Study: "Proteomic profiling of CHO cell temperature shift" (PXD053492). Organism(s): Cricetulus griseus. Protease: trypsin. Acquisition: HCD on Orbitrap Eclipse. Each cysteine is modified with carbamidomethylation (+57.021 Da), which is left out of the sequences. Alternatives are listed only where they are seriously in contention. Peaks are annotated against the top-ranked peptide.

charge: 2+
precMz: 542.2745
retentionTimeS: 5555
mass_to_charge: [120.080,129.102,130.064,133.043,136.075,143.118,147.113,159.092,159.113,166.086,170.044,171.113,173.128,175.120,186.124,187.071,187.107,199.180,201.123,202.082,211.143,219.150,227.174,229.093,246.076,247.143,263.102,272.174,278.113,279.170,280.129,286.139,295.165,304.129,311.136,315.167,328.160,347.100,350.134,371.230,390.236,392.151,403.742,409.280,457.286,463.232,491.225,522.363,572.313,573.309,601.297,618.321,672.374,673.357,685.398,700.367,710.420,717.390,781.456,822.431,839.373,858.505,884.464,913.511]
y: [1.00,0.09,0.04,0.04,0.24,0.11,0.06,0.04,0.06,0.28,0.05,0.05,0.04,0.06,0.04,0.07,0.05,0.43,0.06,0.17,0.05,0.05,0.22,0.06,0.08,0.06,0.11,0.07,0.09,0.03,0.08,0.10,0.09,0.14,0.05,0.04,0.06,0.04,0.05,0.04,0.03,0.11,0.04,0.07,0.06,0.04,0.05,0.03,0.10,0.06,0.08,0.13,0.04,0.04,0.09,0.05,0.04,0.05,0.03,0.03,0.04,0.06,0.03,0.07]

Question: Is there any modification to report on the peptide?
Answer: No, there is none to report.

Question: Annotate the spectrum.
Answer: y1 = 166.086 | y2 = 280.129 | b2 = 227.174 | b3 = 390.236 | b5 = 618.321 | b6 = 717.390 | y2-17 = 263.102 | y3-17 = 350.134 | b5-17 = 601.297 | b6-17 = 700.367 | a2 = 199.180 | internal-VS-28 = 159.113 | internal-VS = 187.107 | internal-SN = 202.082 | internal-NN = 229.093 | internal-YN = 278.113 | internal-NNV = 328.160 | internal-YNNV = 491.225 | imm F = 120.080 | imm Y = 136.075

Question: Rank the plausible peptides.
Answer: LLYNNVSNF
ID confidence: near certain

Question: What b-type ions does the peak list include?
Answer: b2, b3, b5 and b6.

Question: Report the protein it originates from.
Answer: Clathrin heavy chain 1 (H671_7g18204, A0A061I1I7), residues 1875 to 1883; number of other genes with the same peptide: 2.